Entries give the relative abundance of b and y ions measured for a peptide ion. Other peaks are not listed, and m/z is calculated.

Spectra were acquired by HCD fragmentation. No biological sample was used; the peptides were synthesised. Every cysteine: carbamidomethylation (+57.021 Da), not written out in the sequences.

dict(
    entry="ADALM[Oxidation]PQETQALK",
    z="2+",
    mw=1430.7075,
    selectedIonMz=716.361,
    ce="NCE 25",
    msms=[(147.11,0.030,"y1"),(187.07,0.020,"b2"),(258.11,0.180,"b3"),(260.20,0.020,"y2"),(331.23,0.020,"y3"),(371.19,0.150,"b4"),(457.75,0.030,"y8^2+"),(459.29,0.020,"y4"),(518.23,0.310,"b5"),(531.27,0.140,"y9^2+"),(560.34,0.030,"y5"),(587.81,0.040,"y10^2+"),(623.33,0.040,"y11^2+"),(689.38,0.030,"y6"),(817.44,0.020,"y7"),(914.49,1.000,"y8"),(1061.53,0.170,"y9"),(1174.61,0.010,"y10")]
)

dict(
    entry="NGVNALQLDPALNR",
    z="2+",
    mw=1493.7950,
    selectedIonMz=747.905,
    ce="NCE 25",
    msms=[(172.07,0.180,"b2"),(175.12,0.060,"y1"),(271.14,0.500,"b3"),(289.16,0.150,"y2"),(385.18,0.120,"b4"),(402.25,0.050,"y3"),(456.22,0.290,"b5"),(473.28,0.030,"y4"),(520.30,0.020,"y9^2+"),(569.30,0.190,"b6"),(570.34,1.000,"y5"),(612.84,0.070,"y11^2+"),(662.37,0.020,"y12^2+"),(685.36,0.600,"y6"),(690.88,0.020,"y13^2+"),(697.36,0.140,"b7"),(798.45,0.640,"y7"),(810.45,0.130,"b8"),(925.47,0.190,"b9"),(926.51,1.000,"y8"),(1039.59,0.560,"y9"),(1110.63,0.250,"y10"),(1206.65,0.030,"b12"),(1224.67,0.630,"y11"),(1320.69,0.020,"b13")]
)

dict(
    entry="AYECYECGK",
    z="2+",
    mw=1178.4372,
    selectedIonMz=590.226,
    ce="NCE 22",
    msms=[(147.11,0.020,"y1"),(204.13,0.130,"y2"),(235.11,0.890,"b2"),(364.15,0.350,"b3"),(408.65,0.030,"y6^2+"),(473.18,0.460,"y7^2+"),(493.21,0.220,"y4"),(524.18,0.090,"b4"),(554.71,0.390,"y8^2+"),(656.27,0.340,"y5"),(687.24,0.030,"b5"),(816.29,0.670,"b6"),(945.34,1.000,"y7"),(976.32,0.030,"b7"),(1108.41,0.020,"y8")]
)

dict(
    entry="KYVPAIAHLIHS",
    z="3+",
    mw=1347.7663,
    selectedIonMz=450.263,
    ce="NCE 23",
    msms=[(106.05,0.050,"y1"),(235.14,0.110,"y4^2+"),(243.11,0.080,"y2"),(292.17,0.030,"b2"),(303.67,0.160,"y5^2+"),(336.71,0.020,"b6^2+"),(339.19,0.130,"y6^2+"),(356.19,0.050,"y3"),(372.23,0.010,"b7^2+"),(391.23,0.070,"b3"),(395.73,0.050,"y7^2+"),(431.25,0.030,"y8^2+"),(440.76,0.120,"b8^2+"),(469.28,0.100,"y4"),(479.78,1.000,"y9^2+"),(497.30,0.110,"b9^2+"),(529.31,0.300,"y10^2+"),(553.84,0.130,"b10^2+"),(559.32,0.170,"b5"),(606.34,0.160,"y5"),(610.84,0.270,"y11^2+"),(622.37,0.050,"b11^2+"),(672.41,0.100,"b6"),(677.37,0.110,"y6"),(743.45,0.060,"b7"),(790.46,0.020,"y7"),(861.49,0.020,"y8"),(958.55,0.090,"y9")]
)

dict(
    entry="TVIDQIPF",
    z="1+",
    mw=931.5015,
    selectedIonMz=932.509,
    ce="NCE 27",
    msms=[(201.12,0.260,"b2"),(263.14,0.380,"y2"),(314.21,0.250,"b3"),(376.22,0.090,"y3"),(429.23,0.220,"b4"),(557.29,1.000,"b5"),(670.38,0.820,"b6")]
)

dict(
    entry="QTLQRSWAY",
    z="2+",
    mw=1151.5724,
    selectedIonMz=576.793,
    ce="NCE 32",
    msms=[(182.08,0.980,"y1"),(230.11,0.140,"b2"),(253.12,0.390,"y2"),(343.20,0.080,"b3"),(357.70,0.010,"b6^2+"),(439.20,0.020,"y3"),(450.74,0.030,"b7^2+"),(462.24,0.030,"y7^2+"),(471.26,0.020,"b4"),(486.26,0.180,"b8^2+"),(627.36,0.050,"b5"),(682.33,0.310,"y5"),(714.39,0.180,"b6"),(810.39,0.490,"y6"),(900.47,0.170,"b7"),(923.47,1.000,"y7"),(971.51,0.180,"b8"),(1024.52,0.290,"y8")]
)

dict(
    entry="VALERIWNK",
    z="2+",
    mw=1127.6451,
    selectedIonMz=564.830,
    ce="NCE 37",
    msms=[(147.11,0.520,"y1"),(171.11,0.830,"b2"),(261.16,0.480,"y2"),(284.20,0.080,"b3"),(358.71,0.030,"y5^2+"),(413.24,0.030,"b4"),(423.24,0.030,"y6^2+"),(434.76,0.020,"b7^2+"),(447.24,0.180,"y3"),(479.78,0.270,"y7^2+"),(491.78,0.010,"b8^2+"),(515.30,0.440,"y8^2+"),(560.32,0.070,"y4"),(569.34,0.570,"b5"),(682.42,0.240,"b6"),(716.42,0.220,"y5"),(845.46,0.510,"y6"),(868.50,0.280,"b7"),(958.55,1.000,"y7"),(982.55,0.300,"b8"),(1029.58,0.800,"y8")]
)